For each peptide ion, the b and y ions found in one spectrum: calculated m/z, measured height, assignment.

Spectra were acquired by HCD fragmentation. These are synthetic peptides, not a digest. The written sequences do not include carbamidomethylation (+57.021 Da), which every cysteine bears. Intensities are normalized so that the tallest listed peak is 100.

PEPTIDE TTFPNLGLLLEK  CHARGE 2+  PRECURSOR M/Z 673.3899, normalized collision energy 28
```
147.113 <4%> "y1"
203.103 <23%> "b2"
276.155 <5%> "y2"
350.171 <2%> "b3"
389.239 <6%> "y3"
498.808 <69%> "y9 2+"
502.324 <7%> "y4"
572.342 <62%> "y10 2+"
615.408 <3%> "y5"
672.429 <22%> "y6"
785.513 <9%> "y7"
899.556 <14%> "y8"
996.609 <100%> "y9"
1143.677 <19%> "y10"
```

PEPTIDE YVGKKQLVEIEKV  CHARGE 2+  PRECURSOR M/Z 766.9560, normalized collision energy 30
```
246.181 <100%> "y2"
263.139 <27%> "b2"
375.224 <27%> "y3"
458.784 <8%> "b8 2+"
488.308 <15%> "y4"
523.306 <10%> "b9 2+"
576.350 <22%> "b5"
579.848 <11%> "b10 2+"
617.350 <26%> "y5"
635.890 <96%> "y11 2+"
644.369 <39%> "b11 2+"
685.424 <25%> "y12 2+"
704.409 <15%> "b6"
708.417 <75%> "b12 2+"
716.419 <14%> "y6"
817.493 <22%> "b7"
829.503 <16%> "y7"
916.561 <33%> "b8"
957.562 <18%> "y8"
1045.604 <43%> "b9"
1085.656 <35%> "y9"
1158.688 <45%> "b10"
1270.773 <33%> "y11"
1287.731 <50%> "b11"
```

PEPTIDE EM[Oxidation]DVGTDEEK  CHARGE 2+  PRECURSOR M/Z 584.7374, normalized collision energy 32
```
147.113 <16%> "y1"
276.155 <11%> "y2"
277.085 <6%> "b2"
392.112 <5%> "b3"
405.198 <5%> "y3"
520.225 <13%> "y4"
621.273 <12%> "y5"
678.294 <100%> "y6"
777.362 <15%> "y7"
892.389 <41%> "y8"
```

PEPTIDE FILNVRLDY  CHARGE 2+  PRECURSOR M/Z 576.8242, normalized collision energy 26
```
182.081 <9%> "y1"
261.160 <39%> "b2"
297.108 <3%> "y2"
374.244 <5%> "b3"
410.192 <1%> "y3"
446.748 <7%> "y7 2+"
486.287 <4%> "b8 2+"
488.287 <2%> "b4"
503.290 <2%> "y8 2+"
566.293 <8%> "y4"
665.362 <8%> "y5"
743.456 <2%> "b6"
779.405 <29%> "y6"
856.540 <2%> "b7"
892.489 <100%> "y7"
971.567 <6%> "b8"
1005.573 <5%> "y8"
```